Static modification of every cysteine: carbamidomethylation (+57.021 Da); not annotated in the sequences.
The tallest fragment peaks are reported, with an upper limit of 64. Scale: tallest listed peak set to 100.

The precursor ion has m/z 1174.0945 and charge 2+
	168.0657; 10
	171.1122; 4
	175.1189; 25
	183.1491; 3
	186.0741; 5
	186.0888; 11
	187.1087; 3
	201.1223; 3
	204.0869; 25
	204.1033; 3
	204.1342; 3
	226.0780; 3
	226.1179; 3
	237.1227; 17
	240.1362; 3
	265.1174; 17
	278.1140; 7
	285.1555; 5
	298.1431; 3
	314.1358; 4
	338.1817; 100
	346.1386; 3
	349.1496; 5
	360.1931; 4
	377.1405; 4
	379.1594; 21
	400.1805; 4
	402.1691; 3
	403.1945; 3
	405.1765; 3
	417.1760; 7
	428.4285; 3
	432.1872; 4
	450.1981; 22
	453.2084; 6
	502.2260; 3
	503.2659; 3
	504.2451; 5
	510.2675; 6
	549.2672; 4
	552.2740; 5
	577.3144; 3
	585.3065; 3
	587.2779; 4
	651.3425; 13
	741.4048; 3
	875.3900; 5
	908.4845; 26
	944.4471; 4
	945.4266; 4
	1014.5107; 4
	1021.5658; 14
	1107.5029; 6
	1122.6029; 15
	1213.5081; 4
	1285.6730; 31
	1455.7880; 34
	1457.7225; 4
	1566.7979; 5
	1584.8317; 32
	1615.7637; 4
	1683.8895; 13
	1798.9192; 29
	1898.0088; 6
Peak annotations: AV internal 171.1122, y(1) 175.1189, NA internal 186.0888, TV internal 201.1223, a(2) 237.1227, b(2) 265.1174, YN internal 278.1140, NAV internal 285.1555, y(2) 338.1817, YNA internal 349.1496, b(3) 379.1594, NAVD internal 400.1805, b(4)-18 432.1872, b(4) 450.1981, y(3) 453.2084, b(5) 549.2672, y(4) 552.2740, y(5) 651.3425, b(8)-17 875.3900, y(8) 908.4845, y(9) 1021.5658, y(10) 1122.6029, y(11) 1285.6730, y(13) 1455.7880, y(14)-18 1566.7979, y(14) 1584.8317, y(15) 1683.8895, y(16) 1798.9192, y(17) 1898.0088
Best candidate: TYNAVDVEGLYTLGTVVVDYR
Match confidence: high
Runners-up: none
PTMs: none
Chemical formula: C106H163N25O35
Calculated mass: 2346.1743 Da
Precursor mass error: +0.0 ppm
Matched intensity: 75%
Cleavages seen: 16 of 20
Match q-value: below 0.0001
Protein match: Clustered mitochondria protein homolog (CLUH, O75153)
Protein positions: 458-478
Organism: Homo sapiens
Neutral mass: 2346.174 Da

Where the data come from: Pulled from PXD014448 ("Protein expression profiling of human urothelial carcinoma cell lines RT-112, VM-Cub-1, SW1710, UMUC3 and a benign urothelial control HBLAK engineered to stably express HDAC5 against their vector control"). This sample is of Homo sapiens origin. Sample conditions: strain: VM-CUB-1; material: cultured cells; genotype: HDAC5 overexpression (lentiviral); health: urothelial carcinoma; medium: DMEM GlutaMAX with 10% fetal calf serum. Peptides were generated by digestion with trypsin. Instrument = Q Exactive; fragmentation = HCD.